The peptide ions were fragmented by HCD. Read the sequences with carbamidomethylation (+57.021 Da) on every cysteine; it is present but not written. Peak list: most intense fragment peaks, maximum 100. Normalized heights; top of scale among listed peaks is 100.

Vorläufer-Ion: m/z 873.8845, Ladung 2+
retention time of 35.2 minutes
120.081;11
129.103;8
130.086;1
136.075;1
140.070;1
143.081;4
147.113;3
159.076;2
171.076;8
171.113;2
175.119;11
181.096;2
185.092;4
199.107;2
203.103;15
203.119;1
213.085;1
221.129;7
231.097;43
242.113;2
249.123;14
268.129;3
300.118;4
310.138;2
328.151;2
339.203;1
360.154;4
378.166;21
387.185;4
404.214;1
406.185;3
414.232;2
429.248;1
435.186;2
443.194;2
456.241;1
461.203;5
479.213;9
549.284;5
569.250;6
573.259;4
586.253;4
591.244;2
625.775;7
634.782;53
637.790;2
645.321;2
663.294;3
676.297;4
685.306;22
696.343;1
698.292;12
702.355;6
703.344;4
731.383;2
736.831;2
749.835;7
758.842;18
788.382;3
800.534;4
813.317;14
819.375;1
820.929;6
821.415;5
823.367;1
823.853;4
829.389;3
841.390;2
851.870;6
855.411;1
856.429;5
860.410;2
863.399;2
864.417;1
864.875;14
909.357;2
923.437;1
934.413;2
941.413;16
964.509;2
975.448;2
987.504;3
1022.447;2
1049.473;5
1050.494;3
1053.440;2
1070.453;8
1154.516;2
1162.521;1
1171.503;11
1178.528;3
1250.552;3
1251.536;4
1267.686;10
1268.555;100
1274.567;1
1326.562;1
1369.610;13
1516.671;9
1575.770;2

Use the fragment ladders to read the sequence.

With a charge of 2+, the precursor at m/z 873.8845 amounts to 1745.754 Da as a neutral molecule.

y ladder from the C-terminus, baseline water + proton = 19.018:
y1 175.119: +156.101 = R
y3 406.185: +231.066 = possibly A + C(+57.02)
y4 569.250: +163.065 = Y
y5 698.292: +129.042 = E
y6 813.317: +115.025 = D
y7 941.413: +128.096 = K
y8 1070.453: +129.040 = E
y9 1171.503: +101.050 = T
y10 1268.555: +97.052 = P
y11 1369.610: +101.055 = T
y12 1516.671: +147.061 = F
Final y -> MH+: 230.09 = possibly E + T, or M + V

b series, N-terminal residue first, counted from a proton (1.007):
b2 231.097: +230.090 = possibly E + T, or M + V
b3 378.166: +147.069 = F
b4 479.213: +101.047 = T
b 1049.473: +570.260 = a gap, left open
b 1178.528: +129.055 = E

So far the sequence reads <gap 230.090>FTPTEKDEY<gap 231.066>R, with masses in place of the unread parts.

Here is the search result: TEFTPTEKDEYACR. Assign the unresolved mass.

TE weighs 230.090, for the gap of 230.090.
AC(+57.02) weighs 231.068, for the gap of 231.066.
Whole peptide: calculated 1745.757 Da, measured 1745.754.

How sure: 99%
Marked peaks: 120.081 is immonium F, 136.075 is immonium Y, 171.113 is internal TP-28, 175.119 is y1, 181.096 is internal TP-18, 199.107 is internal TP, 203.103 is a2, 213.085 is b2-18, 221.129 is internal FT-28, 231.097 is b2, 249.123 is internal FT, 310.138 is internal PTE-18, 328.151 is internal PTE, 360.154 is b3-18, 378.166 is b3, 406.185 is y3, 456.241 is internal PTEK, 461.203 is b4-18, 479.213 is b4, 569.250 is y4, 586.253 is y9^2, 625.775 is y10-18^2, 634.782 is y10^2, 676.297 is y11-18^2, 685.306 is y11^2, 698.292 is y5, 749.835 is y12-18^2, 758.842 is y12^2, 813.317 is y6, 823.367 is y13^2, 864.875 is prec-18^2, 941.413 is y7, 1049.473 is b9, 1053.440 is y8-17, 1070.453 is y8, 1171.503 is y9, 1178.528 is b10, 1250.552 is y10-18, 1251.536 is y10-17, 1268.555 is y10, 1369.610 is y11, 1516.671 is y12